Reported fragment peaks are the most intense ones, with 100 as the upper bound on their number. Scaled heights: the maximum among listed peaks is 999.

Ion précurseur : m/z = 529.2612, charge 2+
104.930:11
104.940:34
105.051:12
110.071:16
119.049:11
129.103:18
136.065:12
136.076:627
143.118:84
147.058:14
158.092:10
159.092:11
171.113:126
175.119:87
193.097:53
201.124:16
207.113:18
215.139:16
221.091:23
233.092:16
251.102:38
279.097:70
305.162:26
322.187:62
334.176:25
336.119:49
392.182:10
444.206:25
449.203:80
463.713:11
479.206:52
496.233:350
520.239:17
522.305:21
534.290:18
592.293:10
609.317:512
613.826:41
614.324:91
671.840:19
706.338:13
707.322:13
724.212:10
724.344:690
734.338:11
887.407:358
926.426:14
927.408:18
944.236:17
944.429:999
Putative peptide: LGYDIC(pam)FR
Probability correct: 0.90
Alternative assignments: n/a
Modified residues: propionamide on C6 | Calculated monoisotopic mass: 1056.5063 Da | Error: +1.5 ppm | Intensity explained: 91% | Backbone bonds with an ion: 7 of 7 | Taxon: Akkermansia muciniphila | Order not fixed by the main ion series: none
Peak assignments: 175.119 y(1) +R, 322.187 y(2) +F, 496.233 y(3) +C(pam), 609.317 y(4) +I, 305.162 y(4)++, 724.344 y(5) +D, 887.407 y(6) +Y, 444.206 y(6)++, 944.429 y(7) +G, 171.113 b(2) +LG, 334.176 b(3) +Y, 449.203 b(4) +D, 158.092 y(1)-NH3, 479.206 y(3)-NH3, 592.293 y(4)-NH3, 706.338 y(5)-H2O, 707.322 y(5)-NH3, 926.426 y(7)-H2O, 927.408 y(7)-NH3, 463.713 y(7)-H2O++, 143.118 a(2), 193.097 int GY-CO, 221.091 int GY, 251.102 int YD-CO, 279.097 int YD, 336.119 int GYD, 392.182 int YDI, 136.076 Y immonium

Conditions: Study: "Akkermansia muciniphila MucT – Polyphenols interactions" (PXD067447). The sample was sourced from Akkermansia muciniphila ATCC BAA-835. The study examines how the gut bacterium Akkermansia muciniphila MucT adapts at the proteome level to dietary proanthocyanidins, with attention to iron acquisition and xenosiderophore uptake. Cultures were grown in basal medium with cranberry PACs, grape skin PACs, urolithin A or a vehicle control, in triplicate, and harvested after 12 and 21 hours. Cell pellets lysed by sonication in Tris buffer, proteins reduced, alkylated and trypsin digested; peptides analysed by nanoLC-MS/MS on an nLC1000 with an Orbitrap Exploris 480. Enzyme: trypsin. The peptide ions were fragmented by HCD; the mass spectrometer was Orbitrap Exploris 480.